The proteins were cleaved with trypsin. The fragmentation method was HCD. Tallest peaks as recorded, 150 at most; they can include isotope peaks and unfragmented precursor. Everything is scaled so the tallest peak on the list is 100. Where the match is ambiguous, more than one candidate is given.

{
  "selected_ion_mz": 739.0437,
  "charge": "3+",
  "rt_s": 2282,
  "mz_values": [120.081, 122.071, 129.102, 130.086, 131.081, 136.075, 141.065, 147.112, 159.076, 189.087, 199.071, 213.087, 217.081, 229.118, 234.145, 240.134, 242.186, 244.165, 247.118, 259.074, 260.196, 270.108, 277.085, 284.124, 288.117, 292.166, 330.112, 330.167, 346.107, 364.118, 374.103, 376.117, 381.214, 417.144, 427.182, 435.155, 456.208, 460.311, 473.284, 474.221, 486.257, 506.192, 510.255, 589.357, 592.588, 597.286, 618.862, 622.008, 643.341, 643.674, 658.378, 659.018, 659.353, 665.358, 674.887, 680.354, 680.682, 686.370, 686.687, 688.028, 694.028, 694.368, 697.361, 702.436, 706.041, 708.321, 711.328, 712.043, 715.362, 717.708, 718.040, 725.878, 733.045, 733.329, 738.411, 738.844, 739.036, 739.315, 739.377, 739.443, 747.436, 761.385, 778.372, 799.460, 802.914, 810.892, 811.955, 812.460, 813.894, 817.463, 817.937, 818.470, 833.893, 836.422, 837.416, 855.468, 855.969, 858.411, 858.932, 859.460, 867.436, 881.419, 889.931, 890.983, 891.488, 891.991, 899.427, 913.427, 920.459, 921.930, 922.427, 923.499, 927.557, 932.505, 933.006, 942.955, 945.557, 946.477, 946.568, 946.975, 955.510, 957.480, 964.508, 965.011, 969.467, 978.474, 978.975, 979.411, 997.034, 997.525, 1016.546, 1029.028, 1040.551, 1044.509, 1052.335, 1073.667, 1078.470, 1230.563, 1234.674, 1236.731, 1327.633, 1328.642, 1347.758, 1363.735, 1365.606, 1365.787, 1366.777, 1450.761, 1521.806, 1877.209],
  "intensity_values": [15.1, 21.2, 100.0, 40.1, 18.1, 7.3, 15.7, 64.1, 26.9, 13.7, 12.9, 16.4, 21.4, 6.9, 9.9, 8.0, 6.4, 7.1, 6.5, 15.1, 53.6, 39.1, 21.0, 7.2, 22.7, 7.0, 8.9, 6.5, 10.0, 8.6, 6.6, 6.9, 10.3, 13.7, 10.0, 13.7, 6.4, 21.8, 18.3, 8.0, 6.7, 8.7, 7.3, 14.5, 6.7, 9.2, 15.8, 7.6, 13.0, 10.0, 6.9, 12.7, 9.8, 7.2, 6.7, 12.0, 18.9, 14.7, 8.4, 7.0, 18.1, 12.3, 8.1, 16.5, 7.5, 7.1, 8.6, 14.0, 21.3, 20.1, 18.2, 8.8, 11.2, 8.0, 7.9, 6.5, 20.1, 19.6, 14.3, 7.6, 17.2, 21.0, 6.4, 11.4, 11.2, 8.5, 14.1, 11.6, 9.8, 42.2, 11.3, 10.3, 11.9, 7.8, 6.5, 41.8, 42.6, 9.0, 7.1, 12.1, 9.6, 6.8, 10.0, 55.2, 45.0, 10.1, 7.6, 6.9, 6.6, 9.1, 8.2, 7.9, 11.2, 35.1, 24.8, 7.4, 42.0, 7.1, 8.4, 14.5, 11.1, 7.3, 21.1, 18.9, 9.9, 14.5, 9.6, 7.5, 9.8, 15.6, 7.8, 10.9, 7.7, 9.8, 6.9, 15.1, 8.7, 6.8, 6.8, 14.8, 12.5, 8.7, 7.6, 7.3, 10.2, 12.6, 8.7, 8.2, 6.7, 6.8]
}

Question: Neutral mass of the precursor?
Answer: That works out to 2214.109 Da: (m/z − 1.00728) × 3.

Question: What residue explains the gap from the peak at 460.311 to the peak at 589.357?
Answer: The match is glutamate (E): gap 129.046, residue mass 129.043.

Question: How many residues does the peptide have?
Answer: Length: 19 residues.

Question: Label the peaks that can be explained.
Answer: 147.112 y1 +K; 260.196 y2 +I; 460.311 y4 +SI; 589.357 y5 +E; 702.436 y6 +L; 817.463 y7 +D; 945.557 y8 +K; 473.284 y8++; 1073.667 y9 +K; 1236.731 y10 +Y; 618.862 y10++; 1365.787 y11 +E; 747.436 y12++ +K; 811.955 y13++ +E; 855.468 y14++ +S; 890.983 y15++ +A; 964.508 y16++ +M[Oxidation]; 643.341 y16+++; 1029.028 y17++ +E; 715.362 y18+++ +S; 159.076 b2 +AS; 288.117 b3 +E; 435.155 b4 +M[Oxidation]; 506.192 b5 +A; 979.411 b9; 813.894 b14++; 921.930 b16++ +ES; 978.474 b17++ +I; 129.102 y1-H2O; 130.086 y1-NH3; 242.186 y2-H2O; 799.460 y7-H2O; 927.557 y8-H2O; 1347.758 y11-H2O; 932.505 y16-CH4SO++; 955.510 y16-H2O++; 997.034 y17-CH4SO++; 141.065 b2-H2O; 270.108 b3-H2O; 417.144 b4-H2O; 1078.470 b10-CH4SO; 913.427 b16-NH3++; 969.467 b17-H2O++; 131.081 a2; 717.708 parent-CH4SO+++; 733.045 parent-H2O+++; 189.087 int SE-CO; 199.071 int SE-H2O; 217.081 int SE; 229.118 int DL; 259.074 int EM[Oxidation]-H2O; 277.085 int EM[Oxidation]; 292.166 int YK; 330.167 int LES; 346.107 int SEM[Oxidation]-H2O; 364.118 int SEM[Oxidation]; 474.221 int SEKE; 486.257 int KDLE; 136.075 immonium Y; 643.674 y16+++ isotope; 718.040 parent-CH4SO+++ isotope; 812.460 y13++ isotope; 818.470 y7 isotope; 855.969 y14++ isotope; 891.488 y15++ isotope; 891.991 y15++ 2nd isotope; 922.427 b16++ isotope; 933.006 y16-CH4SO++ isotope; 946.568 y8 isotope; 965.011 y16++ isotope; 978.975 b17++ isotope

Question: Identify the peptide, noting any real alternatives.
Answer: ASEM[Oxidation]ASEKEYKKDLESIIK (confidence 99%)